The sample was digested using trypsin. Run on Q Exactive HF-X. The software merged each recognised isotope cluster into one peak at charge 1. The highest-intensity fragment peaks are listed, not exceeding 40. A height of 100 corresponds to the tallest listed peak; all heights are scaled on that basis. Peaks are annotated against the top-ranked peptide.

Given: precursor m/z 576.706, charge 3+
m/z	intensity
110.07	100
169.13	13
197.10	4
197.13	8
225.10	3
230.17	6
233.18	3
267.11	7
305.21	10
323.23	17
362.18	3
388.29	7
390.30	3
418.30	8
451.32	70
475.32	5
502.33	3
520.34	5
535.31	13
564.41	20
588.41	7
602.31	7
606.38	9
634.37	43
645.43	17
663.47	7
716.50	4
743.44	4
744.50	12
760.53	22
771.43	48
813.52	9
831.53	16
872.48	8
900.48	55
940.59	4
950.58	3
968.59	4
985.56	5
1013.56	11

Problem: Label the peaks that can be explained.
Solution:
immonium H 110.07
y(1) 451.32
y(4) 760.53
y(2) 564.41
b(4) 645.43
b(6) 831.53
int. PV-28 169.13
b(5) 744.50
tag ion 305.21
b(6)-18 813.52
b(1) 418.30
int. PV 197.13
y(3) 663.47
b(3) 588.41
b(2) 475.32
int. SH-28 197.10
b(7) 968.59
a(5) 716.50
a(7) 940.59
a(1) 390.30
b(7)-18 950.58
int. SH 225.10

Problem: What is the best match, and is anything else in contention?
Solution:
  [+304.2071]-IGLGVSHPVLK[+304.2071] | very strong, 99%

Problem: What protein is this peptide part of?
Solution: Cytochrome b-c1 complex subunit 2, mitochondrial (UQCRC2, P22695), residues 221 to 231.